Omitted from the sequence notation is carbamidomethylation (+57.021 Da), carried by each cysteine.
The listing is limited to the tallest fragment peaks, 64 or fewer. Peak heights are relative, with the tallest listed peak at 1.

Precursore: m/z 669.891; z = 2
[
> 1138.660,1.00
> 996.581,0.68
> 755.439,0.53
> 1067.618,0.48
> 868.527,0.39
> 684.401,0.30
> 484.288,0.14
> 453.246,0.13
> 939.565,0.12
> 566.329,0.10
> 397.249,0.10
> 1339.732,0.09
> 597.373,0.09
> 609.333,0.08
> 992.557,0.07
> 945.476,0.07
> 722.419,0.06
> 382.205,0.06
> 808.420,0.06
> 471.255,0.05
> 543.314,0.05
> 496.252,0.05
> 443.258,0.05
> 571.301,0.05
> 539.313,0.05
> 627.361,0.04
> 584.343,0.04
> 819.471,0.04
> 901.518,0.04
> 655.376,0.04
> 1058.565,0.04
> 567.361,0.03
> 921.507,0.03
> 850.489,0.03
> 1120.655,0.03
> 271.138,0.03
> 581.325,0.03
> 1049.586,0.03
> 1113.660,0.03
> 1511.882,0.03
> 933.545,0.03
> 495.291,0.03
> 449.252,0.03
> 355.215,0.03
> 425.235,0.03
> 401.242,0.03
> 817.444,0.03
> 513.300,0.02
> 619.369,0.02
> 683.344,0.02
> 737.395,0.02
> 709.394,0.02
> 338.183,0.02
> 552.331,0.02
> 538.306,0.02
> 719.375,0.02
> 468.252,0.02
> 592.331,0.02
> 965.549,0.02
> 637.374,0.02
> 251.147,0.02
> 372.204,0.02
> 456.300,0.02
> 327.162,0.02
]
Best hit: TVAAGALASLSHLK (confidence 0.99)
Mods: none; Monoisotopic mass: 1337.7667 Da; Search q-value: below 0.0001; Source protein: Immunoglobulin superfamily containing leucine-rich repeat protein (ISLR, O14498); Residues: 88-101; Organism: Homo sapiens; Neutral mass: 1337.767 Da; Residues whose order the peaks leave open: H12-K14
Fragment ions:
mz,ion
397.249,y3
484.288,y4
597.373,y5
684.401,y6
755.439,y7
868.527,y8
939.565,y9
996.581,y10
1067.618,y11
1138.660,y12
619.369,y13++
471.255,b6
584.343,b7
655.376,b8
1120.655,y12-H2O
382.205,b5-H2O
453.246,b6-H2O
566.329,b7-H2O
637.374,b8-H2O
443.258,a6
271.138,internal AAGA
338.183,internal LSH

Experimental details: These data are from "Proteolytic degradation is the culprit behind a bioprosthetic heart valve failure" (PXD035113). The biological source of the sample is Homo sapiens. Proteins were proteolysed with trypsin. Spectrometer: maXis.